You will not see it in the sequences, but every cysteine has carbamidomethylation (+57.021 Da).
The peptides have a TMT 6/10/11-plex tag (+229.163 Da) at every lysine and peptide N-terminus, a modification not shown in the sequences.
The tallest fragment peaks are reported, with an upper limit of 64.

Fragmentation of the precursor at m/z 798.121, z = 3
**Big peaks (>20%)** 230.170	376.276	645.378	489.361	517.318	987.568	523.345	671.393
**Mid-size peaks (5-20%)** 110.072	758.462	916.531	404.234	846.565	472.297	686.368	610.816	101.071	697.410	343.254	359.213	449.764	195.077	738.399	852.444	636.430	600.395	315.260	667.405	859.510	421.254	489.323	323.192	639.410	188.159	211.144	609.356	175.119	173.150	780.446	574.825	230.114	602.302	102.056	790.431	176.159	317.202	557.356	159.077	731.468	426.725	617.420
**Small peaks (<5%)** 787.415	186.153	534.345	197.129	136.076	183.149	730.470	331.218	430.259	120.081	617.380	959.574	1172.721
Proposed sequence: LEHENPRDPQTPLIFK
P(correct): 99%
Also possible: none found
Formula: C103[13C]8H176N26[15N]2O30
Calculated mass: 2391.3316 Da
Bonds covered: 10 of 15
Protein match: Presequence protease, mitochondrial (Pitrm1, Q8K411)
Residues: 184-199
Taxon: Mus musculus
Order taken from the database: P6-D8, P9-T11, P12-L13
Explained peaks: whole tag (230.170) | y1 (376.276) | y2 (523.345) | H immonium (110.072) | y5 (846.565) | b2 (472.297) | b8^2+ (610.816) | Q immonium (101.071) | b1 (343.254) | b4 (738.399) | b5 (852.444) | y3 (636.430) | a1 (315.260) | b3 (609.356) | b8-NH3^2+ (602.302) | E immonium (102.056) | b5^2+ (426.725) | F immonium (120.081) | y8 (1172.721)

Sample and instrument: The origin of the sample is Mus musculus. The sample was digested using trypsin. MS instrument: Q Exactive HF.